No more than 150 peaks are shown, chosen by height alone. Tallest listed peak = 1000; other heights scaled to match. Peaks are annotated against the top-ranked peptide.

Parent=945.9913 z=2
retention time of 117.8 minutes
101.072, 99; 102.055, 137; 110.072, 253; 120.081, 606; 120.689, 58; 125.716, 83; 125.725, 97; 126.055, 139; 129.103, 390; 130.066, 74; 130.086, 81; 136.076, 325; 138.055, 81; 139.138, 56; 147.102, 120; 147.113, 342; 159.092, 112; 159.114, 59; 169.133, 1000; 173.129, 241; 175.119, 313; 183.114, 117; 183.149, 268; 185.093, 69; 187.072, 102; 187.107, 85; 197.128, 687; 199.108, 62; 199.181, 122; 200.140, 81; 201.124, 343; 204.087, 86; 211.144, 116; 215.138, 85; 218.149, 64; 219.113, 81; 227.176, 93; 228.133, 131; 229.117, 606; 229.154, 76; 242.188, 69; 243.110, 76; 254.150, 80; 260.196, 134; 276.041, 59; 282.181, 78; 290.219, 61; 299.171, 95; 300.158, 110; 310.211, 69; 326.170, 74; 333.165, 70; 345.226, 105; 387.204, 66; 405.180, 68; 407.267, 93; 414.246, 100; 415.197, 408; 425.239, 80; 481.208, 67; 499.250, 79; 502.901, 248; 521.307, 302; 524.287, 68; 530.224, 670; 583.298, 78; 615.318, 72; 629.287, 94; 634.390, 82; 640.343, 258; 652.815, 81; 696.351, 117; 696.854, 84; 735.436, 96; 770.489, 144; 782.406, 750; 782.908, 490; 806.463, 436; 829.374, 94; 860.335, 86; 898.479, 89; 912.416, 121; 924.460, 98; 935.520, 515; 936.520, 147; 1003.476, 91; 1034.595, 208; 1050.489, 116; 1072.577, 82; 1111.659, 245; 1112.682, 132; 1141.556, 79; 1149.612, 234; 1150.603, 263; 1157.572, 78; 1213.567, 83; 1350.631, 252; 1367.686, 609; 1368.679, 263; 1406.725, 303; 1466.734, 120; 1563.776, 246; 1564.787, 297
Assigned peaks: 147.113 = y1; 260.196 = y2; 407.267 = y3; 521.307 = y4; 634.390 = y5; 735.436 = y6; 806.463 = y7; 935.520 = y8; 1034.595 = y9; 1149.612 = y10; 1367.686 = y11; 1466.734 = y12; 782.406 = y13^2; 229.117 = b2; 425.239 = b4; 129.103 = y1-18; 130.086 = y1-17; 242.188 = y2-18; 201.124 = a2; 415.197 = internal PVW(+31.99); 530.224 = internal PVW(+31.99)D; 629.287 = internal PVW(+31.99)DV; 102.055 = immonium E; 120.081 = immonium F; 159.092 = immonium W; 782.908 = y13^2+i; 936.520 = y8+i; 1368.679 = y11+i
Assignment: LDVPVW(+31.99)DVEATLNFLK
Probability: 0.90
Modified residues: dioxidation on W6
Error: -5.0 ppm
Share of listed intensity explained: 45%
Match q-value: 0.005
Organism: Homo sapiens
Order not shown by the fragments: L1-D2

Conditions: Species in the dataset: Mycobacterium tuberculosis and Homo sapiens. Conditions of this sample: extract: FASP tryptic digest. Digest: trypsin. The mass spectrometer used was Q Exactive, with HCD as the fragmentation method.